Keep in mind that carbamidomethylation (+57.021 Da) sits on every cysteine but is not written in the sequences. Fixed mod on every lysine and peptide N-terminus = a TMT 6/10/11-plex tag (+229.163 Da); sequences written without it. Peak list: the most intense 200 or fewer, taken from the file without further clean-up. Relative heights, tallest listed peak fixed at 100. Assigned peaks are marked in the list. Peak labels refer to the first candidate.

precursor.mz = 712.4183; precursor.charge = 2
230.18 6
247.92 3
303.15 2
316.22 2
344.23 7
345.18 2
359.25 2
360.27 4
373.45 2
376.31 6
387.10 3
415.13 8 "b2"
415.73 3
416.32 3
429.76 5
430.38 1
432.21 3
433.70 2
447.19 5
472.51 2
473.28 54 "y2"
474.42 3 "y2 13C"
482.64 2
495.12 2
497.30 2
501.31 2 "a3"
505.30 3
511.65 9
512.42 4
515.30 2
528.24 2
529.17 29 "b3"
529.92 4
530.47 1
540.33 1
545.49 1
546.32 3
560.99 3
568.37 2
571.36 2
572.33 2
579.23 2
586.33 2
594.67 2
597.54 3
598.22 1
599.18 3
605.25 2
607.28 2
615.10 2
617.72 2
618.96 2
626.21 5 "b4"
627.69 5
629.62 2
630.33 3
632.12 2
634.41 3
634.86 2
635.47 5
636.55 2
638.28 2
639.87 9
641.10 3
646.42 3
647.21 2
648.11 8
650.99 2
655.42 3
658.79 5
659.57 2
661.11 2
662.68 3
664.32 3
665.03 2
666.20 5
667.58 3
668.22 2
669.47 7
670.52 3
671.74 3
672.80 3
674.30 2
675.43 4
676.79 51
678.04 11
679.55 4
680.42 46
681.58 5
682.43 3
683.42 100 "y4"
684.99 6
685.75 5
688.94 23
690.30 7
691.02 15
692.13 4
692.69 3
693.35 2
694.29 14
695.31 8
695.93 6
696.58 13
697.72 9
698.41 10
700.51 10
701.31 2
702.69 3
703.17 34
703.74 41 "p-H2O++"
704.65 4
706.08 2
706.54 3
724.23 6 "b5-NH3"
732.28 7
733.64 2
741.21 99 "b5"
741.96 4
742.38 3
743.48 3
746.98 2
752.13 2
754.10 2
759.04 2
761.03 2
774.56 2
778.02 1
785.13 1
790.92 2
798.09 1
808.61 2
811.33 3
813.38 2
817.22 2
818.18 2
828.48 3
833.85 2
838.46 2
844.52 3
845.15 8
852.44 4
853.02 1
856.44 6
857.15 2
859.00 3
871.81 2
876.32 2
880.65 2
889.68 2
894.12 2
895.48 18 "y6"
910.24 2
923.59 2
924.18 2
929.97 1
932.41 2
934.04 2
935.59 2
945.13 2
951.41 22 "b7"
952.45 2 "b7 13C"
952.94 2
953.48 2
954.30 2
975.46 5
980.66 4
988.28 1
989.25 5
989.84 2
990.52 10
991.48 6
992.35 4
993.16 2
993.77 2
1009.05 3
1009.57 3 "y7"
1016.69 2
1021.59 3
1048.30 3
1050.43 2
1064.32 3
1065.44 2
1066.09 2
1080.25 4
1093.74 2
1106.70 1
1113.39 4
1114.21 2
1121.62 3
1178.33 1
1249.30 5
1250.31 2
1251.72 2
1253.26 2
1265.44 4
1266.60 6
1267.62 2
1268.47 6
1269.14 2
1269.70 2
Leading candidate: NANPDPLPK (secure)
PTMs: only the fixed ones; Chemical formula: C58[13C]8H108N14[15N]2O18; Matched intensity: 34%; Bond coverage: 5 of 8; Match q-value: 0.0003; Stretches of unproven order: N1-A2, P6-L7, P8-K9

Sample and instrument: The sample analysed here came from Mus musculus. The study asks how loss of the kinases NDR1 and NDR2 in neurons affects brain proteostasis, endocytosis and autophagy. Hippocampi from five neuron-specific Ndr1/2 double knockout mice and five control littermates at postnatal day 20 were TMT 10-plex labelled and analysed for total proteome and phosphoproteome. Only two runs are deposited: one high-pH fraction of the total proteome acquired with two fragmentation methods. Protease for the digest: trypsin. MS instrument: Orbitrap Eclipse | fragmentation: CID. Fragment masses are of low resolution, good to about 0.5 m/z.